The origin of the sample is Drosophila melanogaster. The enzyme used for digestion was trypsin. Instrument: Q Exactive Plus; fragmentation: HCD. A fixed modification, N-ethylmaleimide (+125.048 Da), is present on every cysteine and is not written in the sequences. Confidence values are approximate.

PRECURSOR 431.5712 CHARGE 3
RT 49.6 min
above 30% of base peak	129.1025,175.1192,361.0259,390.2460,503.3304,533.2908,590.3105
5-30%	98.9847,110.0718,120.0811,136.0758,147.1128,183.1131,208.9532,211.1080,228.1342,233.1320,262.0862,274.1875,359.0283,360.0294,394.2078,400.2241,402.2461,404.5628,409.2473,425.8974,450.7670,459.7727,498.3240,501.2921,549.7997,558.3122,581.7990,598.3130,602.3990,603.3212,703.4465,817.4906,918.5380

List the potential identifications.
* LNM[Oxidation]TNTVLSKR: 0.99

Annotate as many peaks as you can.
* 175.1192 = y1
* 390.2460 = y3
* 503.3304 = y4
* 602.3990 = y5
* 703.4465 = y6
* 817.4906 = y7
* 409.2473 = y7²⁺
* 918.5380 = y8
* 459.7727 = y8²⁺
* 533.2908 = y9²⁺
* 590.3105 = y10²⁺
* 228.1342 = b2
* 450.7670 = y8-H2O²⁺
* 501.2921 = y9-CH4SO²⁺
* 558.3122 = y10-CH4SO²⁺
* 581.7990 = y10-NH3²⁺
* 211.1080 = b2-NH3
* 425.8974 = parent-NH3³⁺
* 262.0862 = int NM[Oxidation]

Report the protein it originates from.
Bifunctional glutamate/proline--tRNA ligase (GluProRS, P28668), residues 432 to 442.

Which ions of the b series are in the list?
b2.

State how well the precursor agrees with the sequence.
m/z (calc) = 431.5712; error = 0.0 ppm.